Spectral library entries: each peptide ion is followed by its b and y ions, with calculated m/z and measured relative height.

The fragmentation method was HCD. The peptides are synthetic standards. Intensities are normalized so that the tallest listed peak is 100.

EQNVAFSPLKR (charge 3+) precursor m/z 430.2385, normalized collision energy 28
BEGIN PEAKS
175.119, 7.0 "y1"
257.179, 23.0 "y4^2"
258.108, 5.0 "b2"
300.695, 34.0 "y5^2"
303.214, 3.0 "y2"
372.151, 2.0 "b3"
374.229, 33.0 "y6^2"
409.748, 100.0 "y7^2"
416.298, 5.0 "y3"
459.282, 20.0 "y8^2"
471.220, 2.0 "b4"
513.351, 49.0 "y4"
516.303, 25.0 "y9^2"
542.257, 3.0 "b5"
580.333, 1.0 "y10^2"
600.383, 43.0 "y5"
747.451, 23.0 "y6"
818.488, 27.0 "y7"
END PEAKS

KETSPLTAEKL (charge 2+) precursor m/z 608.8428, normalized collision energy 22
BEGIN PEAKS
132.102, 7.7 "y1"
258.145, 20.5 "b2"
260.197, 51.3 "y2"
359.193, 10.3 "b3"
389.239, 12.8 "y3"
446.225, 23.1 "b4"
460.277, 12.8 "y4"
479.248, 5.1 "b9^2"
543.295, 58.9 "b10^2"
561.324, 17.9 "y5"
656.361, 20.5 "b6"
757.409, 17.9 "b7"
771.461, 30.8 "y7"
828.446, 28.2 "b8"
858.493, 12.8 "y8"
957.489, 100.0 "b9"
959.541, 51.3 "y9"
1085.584, 5.1 "b10"
1088.583, 69.2 "y10"
END PEAKS

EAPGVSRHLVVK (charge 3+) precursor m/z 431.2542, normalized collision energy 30
BEGIN PEAKS
147.113, 32.0 "y1"
201.087, 8.0 "b2"
246.181, 30.0 "y2"
345.250, 6.0 "y3"
419.767, 16.0 "y7^2"
458.334, 4.0 "y4"
469.301, 12.0 "y8^2"
497.811, 88.0 "y9^2"
546.338, 100.0 "y10^2"
581.856, 4.0 "y11^2"
595.393, 2.0 "y5"
838.526, 2.0 "y7"
994.616, 2.0 "y9"
END PEAKS

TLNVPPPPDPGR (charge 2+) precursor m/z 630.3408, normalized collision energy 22
BEGIN PEAKS
215.139, 3.0 "b2"
329.182, 33.0 "b3"
416.719, 58.0 "y8^2"
428.250, 34.0 "b4"
525.303, 3.0 "b5"
638.326, 2.0 "y6"
735.378, 9.0 "y7"
832.431, 100.0 "y8"
931.500, 3.0 "y9"
1045.542, 2.0 "y10"
END PEAKS